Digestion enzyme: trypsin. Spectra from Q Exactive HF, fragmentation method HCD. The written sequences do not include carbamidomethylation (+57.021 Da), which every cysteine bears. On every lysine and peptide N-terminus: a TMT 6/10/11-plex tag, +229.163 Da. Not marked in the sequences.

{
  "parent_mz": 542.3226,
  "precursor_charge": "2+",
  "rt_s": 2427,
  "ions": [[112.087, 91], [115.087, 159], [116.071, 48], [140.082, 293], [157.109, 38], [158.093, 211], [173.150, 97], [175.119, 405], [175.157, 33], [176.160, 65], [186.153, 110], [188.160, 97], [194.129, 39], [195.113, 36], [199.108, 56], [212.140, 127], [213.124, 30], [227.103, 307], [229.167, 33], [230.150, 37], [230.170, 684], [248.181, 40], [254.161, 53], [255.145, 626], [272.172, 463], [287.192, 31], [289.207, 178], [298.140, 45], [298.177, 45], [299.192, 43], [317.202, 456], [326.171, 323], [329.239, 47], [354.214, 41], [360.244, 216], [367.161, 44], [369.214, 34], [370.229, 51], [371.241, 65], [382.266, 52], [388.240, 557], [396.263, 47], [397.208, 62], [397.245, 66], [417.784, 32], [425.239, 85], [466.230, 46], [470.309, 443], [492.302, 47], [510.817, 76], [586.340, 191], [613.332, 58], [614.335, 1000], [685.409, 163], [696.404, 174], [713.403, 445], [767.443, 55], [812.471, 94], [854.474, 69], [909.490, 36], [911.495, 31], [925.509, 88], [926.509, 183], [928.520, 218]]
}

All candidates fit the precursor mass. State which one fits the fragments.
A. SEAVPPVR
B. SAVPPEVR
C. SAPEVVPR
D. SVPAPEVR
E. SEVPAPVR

Option: C; peptide: SAPEVVPR.

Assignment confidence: confident, 99%
Annotated peaks: b4 at 614.335; intact tag at 230.170; y2-NH3 at 255.145; b2 at 388.240; y2 at 272.172; b1 at 317.202; b5 at 713.403; y4 at 470.309; y1 at 175.119; int PEV at 326.171; int PE at 227.103; a2 at 360.244; y1-NH3 at 158.093; a4 at 586.340; a1 at 289.207; y6 at 696.404; a5 at 685.409; b6 at 812.471; imm(R-NH3) at 112.087; int PEVV at 425.239; y3 at 371.241; int APEV at 397.208; int PE-CO at 199.108; y7 at 767.443; y2-H2O at 254.161; b2-H2O at 370.229; int APE at 298.140; y3-NH3 at 354.214; y1-H2O at 157.109